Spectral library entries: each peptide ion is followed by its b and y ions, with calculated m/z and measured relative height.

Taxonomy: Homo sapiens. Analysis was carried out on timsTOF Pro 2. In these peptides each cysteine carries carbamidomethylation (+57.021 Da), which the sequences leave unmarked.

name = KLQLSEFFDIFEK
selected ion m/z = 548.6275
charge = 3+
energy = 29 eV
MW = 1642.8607
               m/z  RelativeIntensity         assignment
           423.224                100                 y3
           570.361                 71                 b5
           651.335                 12                 y5
           699.404                 67                 b6
           798.403                 70                 y6
           846.472                 23                 b7
           945.472                 10                 y7
          1161.546                 51                 y9
END

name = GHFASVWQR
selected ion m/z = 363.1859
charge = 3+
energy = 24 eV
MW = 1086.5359
               m/z  RelativeIntensity         assignment
           303.178                 36                 y2
           342.156                 25                 b3
           413.193                 26                 b4
           489.257                100                 y3
           500.225                 57                 b5
           588.325                 19                 y4
           675.357                 14                 y5
           746.394                 25                 y6
END

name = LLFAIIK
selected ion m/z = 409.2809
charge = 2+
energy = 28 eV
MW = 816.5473
               m/z  RelativeIntensity         assignment
           260.197                 40                 y2
           373.281                 29                 y3
           444.318                 27                 y4
           445.281                 29                 b4
           558.365                 14                 b5
           591.386                100                 y5
           704.471                 32                 y6
END

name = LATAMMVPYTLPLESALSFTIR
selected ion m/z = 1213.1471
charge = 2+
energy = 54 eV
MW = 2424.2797
               m/z  RelativeIntensity         assignment
           357.213                 87                 b4
           488.254                 87                 b5
           619.294                 49                 b6
           718.363                100                 b7
           807.472                 53                 y7
           815.415                 43                 b8
           978.479                 67                 b9
          1192.610                 38                b11
          1233.684                 50                y11
END

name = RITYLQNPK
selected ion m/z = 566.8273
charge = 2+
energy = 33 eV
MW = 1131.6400
               m/z  RelativeIntensity         assignment
           371.240                 50                 b3
           534.303                 98                 b4
           647.388                 61                 b5
           775.446                 51                 b6
           863.462                 51                 y7
           889.489                100                 b7
           976.546                 42                 y8
           986.542                 34                 b8
END

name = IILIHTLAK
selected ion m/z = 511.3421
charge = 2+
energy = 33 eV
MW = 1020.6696
               m/z  RelativeIntensity         assignment
           218.150                 42                 y2
           331.234                 10                 y3
           432.282                 31                 y4
           569.341                 51                 y5
           590.402                 49                 b5
           682.425                 69                 y6
           691.450                 21                 b6
           795.509                100                 y7
           908.593                 31                 y8
END

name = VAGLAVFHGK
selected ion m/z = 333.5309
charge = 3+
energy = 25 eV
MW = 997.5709
               m/z  RelativeIntensity         assignment
           204.134                 34                 y2
           341.193                 29                 y3
           488.262                100                 y4
           587.330                 40                 y5
           658.367                 25                 y6
           828.473                 26                 y8
END

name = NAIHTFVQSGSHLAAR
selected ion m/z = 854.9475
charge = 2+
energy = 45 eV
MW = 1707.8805
               m/z  RelativeIntensity         assignment
           299.171                 43                 b3
           317.193                 64                 y3
           430.277                 49                 y4
           436.230                 65                 b4
           537.278                 65                 b5
           654.368                 98                 y6
           684.346                 75                 b6
           783.415                 55                 b7
           798.422                 43                 y8
           911.473                 14                 b8
           926.480                 70                 y9
           998.505                 55                 b9
          1025.549                100                y10
          1172.617                 47                y11
          1273.665                 61                y12
          1392.702                 33                b13
          1410.724                 52                y13
END

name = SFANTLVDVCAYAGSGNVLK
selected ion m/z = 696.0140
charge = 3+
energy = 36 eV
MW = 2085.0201
               m/z  RelativeIntensity         assignment
           235.108                 41                 b2
           306.145                 33                 b3
           359.265                 30                 y3
           373.214                 18              y8 2+
           420.188                 31                 b4
           521.235                 21                 b5
           530.330                  6                 y5
           617.362                 21                 y6
           634.320                 29                 b6
           674.383                 44                 y7
           733.388                 25                 b7
           745.420                 28                 y8
           783.403                 23             y15 2+
           848.415                 22                 b8
           908.484                100                 y9
           947.483                 16                 b9
           979.521                 30                y10
          1107.514                 20                b10
          1139.551                 17                y11
          1178.551                 22                b11
          1353.647                 21                y13
END

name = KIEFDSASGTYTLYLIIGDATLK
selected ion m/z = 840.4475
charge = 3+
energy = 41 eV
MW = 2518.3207
               m/z  RelativeIntensity         assignment
           260.197                  9                 y2
           361.245                 13                 y3
           371.229                 11                 b3
           415.753                 15              y8 2+
           432.282                 10                 y4
           439.716                 13              b8 2+
           518.297                  6                 b4
           518.751                  7             b10 2+
           547.309                 20                 y5
           600.283                  8             b11 2+
           604.330                100                 y6
           633.324                  7                 b5
           650.806                 15             b12 2+
           707.348                 10             b13 2+
           717.414                 40                 y7
           720.356                 10                 b6
           788.880                 13             b14 2+
           791.393                 15                 b7
           830.498                 66                 y8
           845.422                 15             b15 2+
           878.425                 15                 b8
           935.447                  9                 b9
           943.582                 25                 y9
           958.506                  6             b17 2+
          1036.495                 19                b10
          1106.646                 35                y10
          1199.558                  8                b11
          1219.730                  7                y11
          1300.606                  9                b12
          1320.777                  6                y12
          1413.690                  9                b13
          1576.753                  5                b14
          1689.837                  4                b15
END

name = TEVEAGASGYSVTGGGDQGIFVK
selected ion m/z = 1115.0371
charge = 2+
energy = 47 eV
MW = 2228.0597
               m/z  RelativeIntensity         assignment
           330.166                100                 b3
           393.250                 63                 y3
           587.267                 54                 b6
           658.304                 34                 b7
           745.336                 41                 b8
           802.358                 58                 b9
           863.462                 25                 y8
           920.484                 48                 y9
           977.505                 54                y10
          1078.553                 30                y11
          1252.569                 20                b13
          1264.653                 80                y13
END